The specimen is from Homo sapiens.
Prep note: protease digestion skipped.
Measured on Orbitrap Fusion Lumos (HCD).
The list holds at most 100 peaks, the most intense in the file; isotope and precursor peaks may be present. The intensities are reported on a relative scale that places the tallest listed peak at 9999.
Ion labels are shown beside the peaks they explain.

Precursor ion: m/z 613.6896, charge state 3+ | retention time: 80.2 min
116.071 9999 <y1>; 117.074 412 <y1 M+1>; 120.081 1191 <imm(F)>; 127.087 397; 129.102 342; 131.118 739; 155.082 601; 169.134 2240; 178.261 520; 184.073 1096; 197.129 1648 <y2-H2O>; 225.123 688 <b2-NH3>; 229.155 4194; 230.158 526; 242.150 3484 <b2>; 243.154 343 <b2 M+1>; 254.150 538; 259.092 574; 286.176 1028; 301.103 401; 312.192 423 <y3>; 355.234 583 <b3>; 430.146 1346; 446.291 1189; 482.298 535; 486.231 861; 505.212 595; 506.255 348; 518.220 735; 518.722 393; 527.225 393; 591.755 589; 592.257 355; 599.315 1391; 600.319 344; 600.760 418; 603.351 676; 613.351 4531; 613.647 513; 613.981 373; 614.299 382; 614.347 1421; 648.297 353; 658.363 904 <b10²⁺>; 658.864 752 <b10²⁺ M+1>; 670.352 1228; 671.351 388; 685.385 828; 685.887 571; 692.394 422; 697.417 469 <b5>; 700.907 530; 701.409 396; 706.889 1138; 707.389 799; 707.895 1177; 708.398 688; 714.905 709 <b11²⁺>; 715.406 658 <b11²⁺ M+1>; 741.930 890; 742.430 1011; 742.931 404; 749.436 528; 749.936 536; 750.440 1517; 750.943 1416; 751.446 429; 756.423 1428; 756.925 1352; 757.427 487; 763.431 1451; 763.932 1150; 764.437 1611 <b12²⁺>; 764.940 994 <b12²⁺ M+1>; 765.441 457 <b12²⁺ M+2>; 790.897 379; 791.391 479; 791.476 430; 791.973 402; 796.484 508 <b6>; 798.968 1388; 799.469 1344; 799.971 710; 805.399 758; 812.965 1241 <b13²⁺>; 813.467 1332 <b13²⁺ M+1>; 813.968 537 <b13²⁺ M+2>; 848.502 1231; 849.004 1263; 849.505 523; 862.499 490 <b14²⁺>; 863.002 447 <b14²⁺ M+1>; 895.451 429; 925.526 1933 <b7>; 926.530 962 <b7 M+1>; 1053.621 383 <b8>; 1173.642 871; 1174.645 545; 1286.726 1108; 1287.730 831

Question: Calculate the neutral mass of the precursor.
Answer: Computed: 1838.047 Da. Method: (m/z − 1.00728) × 3.

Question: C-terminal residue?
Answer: The residue is proline (P).

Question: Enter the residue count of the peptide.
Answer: The peptide has 15 residues.

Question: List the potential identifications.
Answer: LQIWRVEKFDLVPVP (0.99)

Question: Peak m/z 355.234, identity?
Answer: Ion: b3. m/z: 355.234. Corresponds to the first 3 residues (LQI), charge 1+.